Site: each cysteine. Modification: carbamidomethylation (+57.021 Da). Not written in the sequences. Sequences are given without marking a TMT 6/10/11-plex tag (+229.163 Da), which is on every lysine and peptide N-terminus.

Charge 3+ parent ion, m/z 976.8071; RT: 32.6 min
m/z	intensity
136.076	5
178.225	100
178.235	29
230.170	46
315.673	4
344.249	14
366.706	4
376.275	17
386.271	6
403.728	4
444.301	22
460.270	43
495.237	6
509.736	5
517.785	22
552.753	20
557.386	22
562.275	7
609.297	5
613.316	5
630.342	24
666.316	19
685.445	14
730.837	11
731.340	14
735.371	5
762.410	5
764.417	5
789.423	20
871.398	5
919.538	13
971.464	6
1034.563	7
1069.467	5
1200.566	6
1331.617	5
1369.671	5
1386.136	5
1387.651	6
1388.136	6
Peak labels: 136.076 immonium Y | 230.170 tag ion | 315.673 b3²⁺ | 366.706 y4-NH3²⁺ | 376.275 y1 | 386.271 b1 | 403.728 y5²⁺ | 460.270 y6²⁺ | 517.785 y7²⁺ | 552.753 b7²⁺ | 609.297 b8²⁺ | 613.316 b3-NH3 | 630.342 b3 | 666.316 b9²⁺ | 730.837 b10²⁺ | 731.340 b10²⁺ M+1 | 789.423 y5-NH3 | 871.398 b5-NH3 | 919.538 y6 | 1034.563 y7 | 1200.566 b8-NH3 | 1331.617 b9 | 1369.671 y10
Best candidate: REDEEESLNEVGYDDIGGCRK
Match confidence: 0.99
Runners-up: none
Chemical formula: C115[13C]8H196N32[15N]2O46S
Calculated mass: 2927.3973 Da
Intensity explained: 54%
Backbone bonds with an ion: 11 of 20
Protein match: Transitional endoplasmic reticulum ATPase (Vcp, P46462)
Organism: Rattus norvegicus
Precursor neutral mass: 2927.399 Da
Order not fixed by the main ion series: E2-D3, E4-S7, G12-D14, G17-R20

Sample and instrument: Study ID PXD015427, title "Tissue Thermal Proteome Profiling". Sample: Rattus norvegicus. Proteolytic enzyme: trypsin. Precursors were fragmented using HCD; instrument: Q Exactive.